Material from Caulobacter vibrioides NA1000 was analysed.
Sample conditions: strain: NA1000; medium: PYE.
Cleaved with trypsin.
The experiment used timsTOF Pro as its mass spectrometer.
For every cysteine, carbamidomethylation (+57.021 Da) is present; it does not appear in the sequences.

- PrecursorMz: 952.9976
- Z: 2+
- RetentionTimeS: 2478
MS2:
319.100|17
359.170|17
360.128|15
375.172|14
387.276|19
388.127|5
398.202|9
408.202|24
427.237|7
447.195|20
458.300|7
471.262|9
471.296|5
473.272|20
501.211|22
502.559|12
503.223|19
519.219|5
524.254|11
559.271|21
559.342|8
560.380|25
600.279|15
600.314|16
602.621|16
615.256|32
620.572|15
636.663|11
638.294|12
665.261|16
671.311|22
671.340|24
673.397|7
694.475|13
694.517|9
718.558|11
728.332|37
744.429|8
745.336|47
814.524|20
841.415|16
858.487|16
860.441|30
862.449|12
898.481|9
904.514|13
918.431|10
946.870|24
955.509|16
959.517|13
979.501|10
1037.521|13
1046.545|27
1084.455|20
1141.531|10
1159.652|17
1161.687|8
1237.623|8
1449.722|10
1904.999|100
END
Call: GSCTIGGLISTNAGGTAVLR [highly likely]
Elemental formula: C78H137N25O28S
Calculated monoisotopic mass: 1903.9786 Da
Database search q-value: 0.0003
From protein: FAD/FMN-containing dehydrogenase (CCNA_03500, A0A0H3CD86)
Location: 139-158
Observed mass: 1903.981 Da
Specificity: one end was not made by the enzyme
Identified fragments: y3 (387.28) | b4-H2O (388.13) | y4 (458.30) | y10-H2O 2+ (471.26) | b5-H2O (501.21) | b5 (519.22) | y5 (559.34) | b7-H2O (615.26) | y7 (673.40) | b8-H2O (728.33) | y8 (744.43) | b9-H2O (841.42) | y9 (858.49) | y10 (959.52) | y11 (1046.55) | y12 (1159.65)